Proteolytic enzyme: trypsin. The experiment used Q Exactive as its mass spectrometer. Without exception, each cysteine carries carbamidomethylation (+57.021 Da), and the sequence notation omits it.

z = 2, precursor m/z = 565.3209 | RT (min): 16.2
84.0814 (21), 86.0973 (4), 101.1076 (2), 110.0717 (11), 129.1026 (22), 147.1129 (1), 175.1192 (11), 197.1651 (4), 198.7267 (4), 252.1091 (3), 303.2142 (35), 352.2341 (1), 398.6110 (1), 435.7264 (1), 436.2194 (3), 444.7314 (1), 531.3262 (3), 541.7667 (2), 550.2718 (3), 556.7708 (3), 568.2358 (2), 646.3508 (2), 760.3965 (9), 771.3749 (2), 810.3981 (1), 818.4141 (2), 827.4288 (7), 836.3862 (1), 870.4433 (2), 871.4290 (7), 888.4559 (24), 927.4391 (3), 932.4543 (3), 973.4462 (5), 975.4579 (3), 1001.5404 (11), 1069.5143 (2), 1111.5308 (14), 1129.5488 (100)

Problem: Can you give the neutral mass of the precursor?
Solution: Subtract 1.00728 from the m/z and multiply the result by 2: 1128.627 Da.

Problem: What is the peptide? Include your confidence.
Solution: {"KIQNDLDKR": "near certain"}

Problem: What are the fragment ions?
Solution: 84.0814 = imm(K-NH3), 86.0973 = imm(L/I), 101.1076 = a(1), 175.1192 = y(1), 303.2142 = y(2), 352.2341 = b(3)-H2O, 435.7264 = y(7)-H2O(2+), 436.2194 = y(7)-NH3(2+), 444.7314 = y(7)(2+), 531.3262 = y(4), 646.3508 = y(5), 760.3965 = y(6), 810.3981 = b(7)-NH3, 827.4288 = b(7), 870.4433 = y(7)-H2O, 871.4290 = y(7)-NH3, 888.4559 = y(7), 1001.5404 = y(8)

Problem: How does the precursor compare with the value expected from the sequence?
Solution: Theory gives m/z 565.3198; the error is then +1.9 ppm.